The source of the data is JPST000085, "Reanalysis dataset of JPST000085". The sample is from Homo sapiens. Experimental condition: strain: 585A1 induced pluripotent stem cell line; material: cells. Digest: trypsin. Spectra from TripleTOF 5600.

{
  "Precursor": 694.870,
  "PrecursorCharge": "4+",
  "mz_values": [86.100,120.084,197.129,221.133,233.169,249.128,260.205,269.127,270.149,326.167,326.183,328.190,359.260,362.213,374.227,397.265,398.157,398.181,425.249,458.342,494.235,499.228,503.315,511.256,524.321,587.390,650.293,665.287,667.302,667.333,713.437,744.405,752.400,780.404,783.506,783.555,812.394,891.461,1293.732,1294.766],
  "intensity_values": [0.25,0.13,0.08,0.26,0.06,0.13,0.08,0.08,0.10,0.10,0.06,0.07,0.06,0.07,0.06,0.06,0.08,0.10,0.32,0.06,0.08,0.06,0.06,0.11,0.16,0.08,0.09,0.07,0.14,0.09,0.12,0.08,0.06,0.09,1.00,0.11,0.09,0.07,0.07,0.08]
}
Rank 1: TFITSDFMTGIPATPGNEIPVEVVLK, good, 90%
Monoisotopic mass: 2775.4405 Da | Explained intensity: 54% | Bond coverage: 9 of 25 | Source protein: GMP synthase [glutamine-hydrolyzing] (GMPS, P49915) | Location: 639-664 | Measured neutral mass: 2775.451 Da | Residues whose order the peaks leave open: T1-F2, T4-F7, M8-T14, P15-I19, P20-V21, L25-K26
Identified fragments: y2 260.205, y3 359.260, y4 458.342, y5 587.390, y7 783.506, y12 1293.732, b2 249.128, b3 362.213, b7 812.394, a2 221.133, int. PGN 269.127, int. PAT 270.149, int. VEV 328.190, int. PGNEI 511.256, immonium L/I 86.100, immonium F 120.084